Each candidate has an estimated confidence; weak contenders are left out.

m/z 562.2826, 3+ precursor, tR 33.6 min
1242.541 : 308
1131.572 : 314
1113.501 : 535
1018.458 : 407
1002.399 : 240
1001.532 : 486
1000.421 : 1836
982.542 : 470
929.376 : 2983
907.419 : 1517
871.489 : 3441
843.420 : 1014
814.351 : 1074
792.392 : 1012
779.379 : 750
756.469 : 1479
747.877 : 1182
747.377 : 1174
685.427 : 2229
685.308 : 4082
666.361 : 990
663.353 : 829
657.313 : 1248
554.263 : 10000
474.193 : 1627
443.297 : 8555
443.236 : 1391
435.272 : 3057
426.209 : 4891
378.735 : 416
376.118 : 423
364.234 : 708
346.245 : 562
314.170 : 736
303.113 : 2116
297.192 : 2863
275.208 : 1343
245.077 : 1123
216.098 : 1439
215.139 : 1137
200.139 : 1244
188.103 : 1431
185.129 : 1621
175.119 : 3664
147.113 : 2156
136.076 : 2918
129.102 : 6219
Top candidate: RGPDQMEDALEPAKK
P(correct): 99%
Chemical formula: C70H117N21O25S
Theoretical neutral mass: 1683.8250 Da
Share of listed intensity explained: 68%
Backbone bonds with an ion: 11 of 14
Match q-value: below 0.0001
Precursor neutral mass: 1683.826 Da
Order not fixed by the main ion series: R1-D4
Fragment matches: {"147.113": "y1 +K", "275.208": "y2 +K", "346.245": "y3 +A", "443.297": "y4 +P", "685.427": "y6 +LE", "756.469": "y7 +A", "378.735": "y7^2+", "871.489": "y8 +D", "1131.572": "y10 +ME", "426.209": "b4", "554.263": "b5 +Q", "685.308": "b6 +M", "814.351": "b7 +E", "929.376": "b8 +D", "1000.421": "b9 +A", "1113.501": "b10 +L", "1242.541": "b11 +E", "129.102": "y1-18", "657.313": "a6", "185.129": "internal AL", "200.139": "internal AK", "245.077": "internal ED", "297.192": "internal PAK", "314.170": "internal ALE", "376.118": "internal MED"}

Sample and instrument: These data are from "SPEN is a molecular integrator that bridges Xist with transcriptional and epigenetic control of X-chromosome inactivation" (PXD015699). The specimen is from Mus musculus. Sample conditions: material: nuclear extract; extract: GFP-trap immunoprecipitate. Peptides were generated by digestion with trypsin. Setup: Q Exactive HF-X, HCD.